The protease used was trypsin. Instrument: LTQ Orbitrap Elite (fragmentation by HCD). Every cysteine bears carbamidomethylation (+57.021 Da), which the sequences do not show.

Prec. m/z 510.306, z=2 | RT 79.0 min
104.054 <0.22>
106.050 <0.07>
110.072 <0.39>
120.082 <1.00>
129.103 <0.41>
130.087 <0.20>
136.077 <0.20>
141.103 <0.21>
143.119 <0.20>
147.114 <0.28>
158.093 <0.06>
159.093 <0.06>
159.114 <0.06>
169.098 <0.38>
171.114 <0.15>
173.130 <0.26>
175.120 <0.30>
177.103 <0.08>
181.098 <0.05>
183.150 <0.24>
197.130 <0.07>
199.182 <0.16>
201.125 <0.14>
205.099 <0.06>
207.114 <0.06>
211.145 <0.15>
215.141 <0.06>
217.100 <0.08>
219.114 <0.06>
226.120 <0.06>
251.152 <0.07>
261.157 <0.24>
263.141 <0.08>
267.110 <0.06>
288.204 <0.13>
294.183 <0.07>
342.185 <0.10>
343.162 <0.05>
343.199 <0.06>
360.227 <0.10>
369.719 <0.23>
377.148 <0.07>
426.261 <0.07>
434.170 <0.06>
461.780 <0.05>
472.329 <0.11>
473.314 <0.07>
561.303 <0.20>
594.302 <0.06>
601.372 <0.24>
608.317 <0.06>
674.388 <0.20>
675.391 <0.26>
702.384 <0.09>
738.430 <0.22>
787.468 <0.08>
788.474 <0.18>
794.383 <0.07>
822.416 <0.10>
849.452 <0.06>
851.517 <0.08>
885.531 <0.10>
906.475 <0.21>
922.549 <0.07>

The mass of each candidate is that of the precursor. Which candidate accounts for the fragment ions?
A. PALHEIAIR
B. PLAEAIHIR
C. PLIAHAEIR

A, sequence PALHEIAIR. Compare the matched b and y ions: 11 for A, 7 for B and 5 for C.

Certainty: near certain
What each peak is:
imm(H) 110.072
b2 169.098
y1 175.120
y5 601.372
y6++ 369.719
y6 738.430
a2 141.103
y2 288.204
y4 472.329
y7 851.517
y7++ 426.261
y8 922.549
y1-NH3 158.093
y8++ 461.780